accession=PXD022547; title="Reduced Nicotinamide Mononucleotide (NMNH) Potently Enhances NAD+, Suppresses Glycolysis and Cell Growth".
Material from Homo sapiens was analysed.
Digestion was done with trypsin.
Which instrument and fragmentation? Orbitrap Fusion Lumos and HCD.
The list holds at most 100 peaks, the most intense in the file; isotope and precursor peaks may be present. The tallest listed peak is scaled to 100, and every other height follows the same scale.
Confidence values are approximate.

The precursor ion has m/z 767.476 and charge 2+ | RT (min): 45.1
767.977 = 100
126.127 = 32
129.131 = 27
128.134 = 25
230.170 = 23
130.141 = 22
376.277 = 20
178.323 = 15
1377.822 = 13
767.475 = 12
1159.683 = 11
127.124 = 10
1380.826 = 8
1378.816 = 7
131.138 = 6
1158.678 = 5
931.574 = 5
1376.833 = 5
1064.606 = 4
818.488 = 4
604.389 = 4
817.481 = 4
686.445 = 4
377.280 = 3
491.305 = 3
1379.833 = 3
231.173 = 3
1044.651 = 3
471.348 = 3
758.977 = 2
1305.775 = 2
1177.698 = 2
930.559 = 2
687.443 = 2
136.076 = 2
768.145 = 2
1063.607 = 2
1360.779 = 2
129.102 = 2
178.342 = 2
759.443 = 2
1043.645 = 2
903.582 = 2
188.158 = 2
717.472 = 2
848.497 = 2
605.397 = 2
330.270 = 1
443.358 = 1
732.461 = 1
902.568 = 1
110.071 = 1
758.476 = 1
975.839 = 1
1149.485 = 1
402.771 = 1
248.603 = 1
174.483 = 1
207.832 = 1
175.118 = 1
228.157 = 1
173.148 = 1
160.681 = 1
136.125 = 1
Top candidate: K[+229.1629]LSQMILDK[+229.1629] 0.65; [+229.1629]-KLSQMILDK[+229.1629] 0.20; something unlisted 0.15
From protein: 26S proteasome non-ATPase regulatory subunit 11 (PSMD11, O00231)
Ions assigned, assuming the first:
376.28: y1 +K[+229.1629]
491.31: y2 +D
604.39: y3 +L
717.47: y4 +I
1063.61: y7 +SQM
471.35: b2 +K[+229.1629]L
686.45: b4 +SQ
817.48: b5 +M
930.56: b6 +I
1043.65: b7 +L
1158.68: b8 +D
330.27: a1
443.36: a2
902.57: a6
758.48: prec-H2O 2+
767.48: prec 2+
230.17: whole tag
126.13: tag reporter
127.12: tag reporter
128.13: tag reporter
129.13: tag reporter
130.14: tag reporter
131.14: tag reporter
231.17: whole tag 13C
377.28: y1 13C
605.40: y3 13C
687.44: b4 13C
758.98: prec-H2O 2+ 13C
818.49: b5 13C